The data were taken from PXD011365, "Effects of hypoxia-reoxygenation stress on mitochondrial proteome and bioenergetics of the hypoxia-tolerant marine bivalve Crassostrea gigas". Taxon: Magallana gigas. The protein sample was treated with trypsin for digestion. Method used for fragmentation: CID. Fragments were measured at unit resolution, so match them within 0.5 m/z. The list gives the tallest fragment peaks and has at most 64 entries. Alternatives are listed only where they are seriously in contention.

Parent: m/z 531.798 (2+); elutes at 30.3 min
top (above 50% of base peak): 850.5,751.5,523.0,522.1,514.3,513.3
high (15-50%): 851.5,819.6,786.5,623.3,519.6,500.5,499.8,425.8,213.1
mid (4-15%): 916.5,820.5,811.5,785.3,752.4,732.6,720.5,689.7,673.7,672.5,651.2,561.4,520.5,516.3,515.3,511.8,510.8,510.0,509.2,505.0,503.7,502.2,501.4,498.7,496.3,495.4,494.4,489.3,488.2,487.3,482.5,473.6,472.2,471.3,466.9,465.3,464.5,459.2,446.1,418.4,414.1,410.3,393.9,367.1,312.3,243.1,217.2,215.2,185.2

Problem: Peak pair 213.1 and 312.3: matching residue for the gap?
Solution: Difference 99.2, in line with valine (V) (residue mass 99.1).

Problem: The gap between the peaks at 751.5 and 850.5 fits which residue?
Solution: The two peaks differ by 99.0; this matches valine (V), residue mass 99.1.

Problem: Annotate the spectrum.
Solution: {"y4": 494.4, "y5": 623.3, "y6": 751.5, "y7": 850.5, "y7++": 425.8, "y8++": 482.5, "b2": 213.1, "b3": 312.3, "b8": 916.5, "y2-NH3": 243.1, "b7-H2O": 785.3, "b7-NH3": 786.5, "a2": 185.2, "precursor-H2O++": 523.0, "y6 isotope": 752.4, "y7 isotope": 851.5}

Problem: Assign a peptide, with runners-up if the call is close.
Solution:
1. VLVQEM(ox)SLK [99%]

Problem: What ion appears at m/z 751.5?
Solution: The ion observed at m/z 751.5 is y6. It represents the last 6 residues (QEMSLK), charge 1+.

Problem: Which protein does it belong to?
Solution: Vacuolar protein sorting-associated protein 13A (A0A8W8NVU0), residues 2764 to 2772 (other genes whose proteins hold it: 3).